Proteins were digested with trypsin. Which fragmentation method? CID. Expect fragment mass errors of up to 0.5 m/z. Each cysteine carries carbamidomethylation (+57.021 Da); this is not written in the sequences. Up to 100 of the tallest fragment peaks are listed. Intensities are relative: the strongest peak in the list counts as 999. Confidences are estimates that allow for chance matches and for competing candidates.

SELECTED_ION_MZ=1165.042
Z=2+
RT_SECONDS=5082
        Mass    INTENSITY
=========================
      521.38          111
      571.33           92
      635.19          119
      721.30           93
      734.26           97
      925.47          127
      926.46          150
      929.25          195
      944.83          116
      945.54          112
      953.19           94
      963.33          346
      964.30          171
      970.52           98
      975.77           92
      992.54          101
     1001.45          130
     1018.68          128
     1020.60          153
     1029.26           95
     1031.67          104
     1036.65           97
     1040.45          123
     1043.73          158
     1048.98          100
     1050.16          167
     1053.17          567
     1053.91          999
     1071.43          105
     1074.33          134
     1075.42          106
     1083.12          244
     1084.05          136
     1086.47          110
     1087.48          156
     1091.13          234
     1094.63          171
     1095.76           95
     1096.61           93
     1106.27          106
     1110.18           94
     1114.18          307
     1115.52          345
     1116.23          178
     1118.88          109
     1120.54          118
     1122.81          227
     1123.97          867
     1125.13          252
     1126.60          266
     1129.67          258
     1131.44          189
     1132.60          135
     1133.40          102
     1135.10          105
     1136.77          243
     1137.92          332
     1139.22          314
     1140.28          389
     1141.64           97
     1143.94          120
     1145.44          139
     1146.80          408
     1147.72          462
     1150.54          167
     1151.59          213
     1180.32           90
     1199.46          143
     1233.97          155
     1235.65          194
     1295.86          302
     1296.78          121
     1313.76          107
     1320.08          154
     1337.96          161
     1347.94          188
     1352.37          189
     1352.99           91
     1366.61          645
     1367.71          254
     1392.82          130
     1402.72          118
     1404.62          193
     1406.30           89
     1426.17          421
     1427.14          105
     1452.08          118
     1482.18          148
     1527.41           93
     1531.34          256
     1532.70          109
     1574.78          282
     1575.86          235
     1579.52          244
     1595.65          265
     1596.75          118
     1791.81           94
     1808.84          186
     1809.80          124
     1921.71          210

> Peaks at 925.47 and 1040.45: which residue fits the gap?
They sit 114.98 apart, and that matches aspartate (D) (residue mass 115.03).

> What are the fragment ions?
y4+ = 521.38 | y6+ +TV = 721.30 | y8+ +GF = 925.47 | y9+ +D = 1040.45 | y13+ = 1366.61 | y15+ +ND = 1595.65 | b5+ = 635.19 | b6+ +V = 734.26 | b8+ +ND = 963.33 | b10+ +PA = 1131.44 | b13+ +SAD = 1404.62 | b17+ = 1808.84 | b18+ +I = 1921.71 | y17-H2O+ or b17-NH3+ = 1791.81 | b8+ isotope = 964.30 | b10+ isotope = 1132.60 | y13+ isotope = 1367.71 | y15+ isotope = 1596.75

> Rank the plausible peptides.
  FGEWDVNDPASADGFTVIFNK: 0.99